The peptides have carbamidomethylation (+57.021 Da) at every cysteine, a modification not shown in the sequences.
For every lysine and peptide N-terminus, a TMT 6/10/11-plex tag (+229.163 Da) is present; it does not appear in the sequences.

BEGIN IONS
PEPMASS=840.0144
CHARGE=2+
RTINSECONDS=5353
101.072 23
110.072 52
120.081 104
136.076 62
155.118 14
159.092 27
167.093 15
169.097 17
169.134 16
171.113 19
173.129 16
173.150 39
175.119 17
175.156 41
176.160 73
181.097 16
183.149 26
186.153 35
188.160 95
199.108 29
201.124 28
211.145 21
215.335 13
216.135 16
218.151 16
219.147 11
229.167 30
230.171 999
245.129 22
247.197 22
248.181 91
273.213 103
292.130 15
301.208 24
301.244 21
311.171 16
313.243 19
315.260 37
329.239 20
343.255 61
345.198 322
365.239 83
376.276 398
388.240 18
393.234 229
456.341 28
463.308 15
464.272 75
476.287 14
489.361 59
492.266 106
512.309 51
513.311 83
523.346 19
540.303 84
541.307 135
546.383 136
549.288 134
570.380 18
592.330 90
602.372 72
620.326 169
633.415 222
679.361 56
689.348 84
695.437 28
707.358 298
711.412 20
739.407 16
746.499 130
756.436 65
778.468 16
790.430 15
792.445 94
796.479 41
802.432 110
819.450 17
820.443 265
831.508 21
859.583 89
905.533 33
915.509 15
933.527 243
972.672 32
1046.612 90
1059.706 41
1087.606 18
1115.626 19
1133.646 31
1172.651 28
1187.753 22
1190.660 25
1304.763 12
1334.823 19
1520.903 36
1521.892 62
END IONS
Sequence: DFGASLLLSGLK (prob. 0.99)
Modified residues: only the fixed ones
Cleavages seen: 11 of 11
Protein: Small ribosomal subunit protein mS27 (Mrps27, Q8BK72)
Taxon: Mus musculus
Observed mass: 1678.014 Da
Matched peaks:
376.28  y1 +K
489.36  y2 +L
546.38  y3 +G
633.42  y4 +S
746.50  y5 +L
859.58  y6 +L
972.67  y7 +L
1059.71  y8 +S
1187.75  y10 +GA
1334.82  y11 +F
345.20  b1 +D
492.27  b2 +F
549.29  b3 +G
620.33  b4 +A
707.36  b5 +S
820.44  b6 +L
933.53  b7 +L
1046.61  b8 +L
1133.65  b9 +S
1190.66  b10 +G
689.35  b5-H2O
802.43  b6-H2O
915.51  b7-H2O
1115.63  b9-H2O
1172.65  b10-H2O
464.27  a2
592.33  a4
679.36  a5
792.45  a6
905.53  a7
171.11  int GL
173.13  int SL-CO
201.12  int SL
120.08  F immonium
230.17  whole tag

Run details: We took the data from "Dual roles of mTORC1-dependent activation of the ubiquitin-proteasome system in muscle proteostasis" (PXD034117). Source species: Mus musculus. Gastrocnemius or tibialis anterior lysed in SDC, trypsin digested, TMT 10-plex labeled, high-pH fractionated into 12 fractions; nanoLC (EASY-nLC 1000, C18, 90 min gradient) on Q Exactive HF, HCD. The digestion used trypsin. MS used: Q Exactive HF.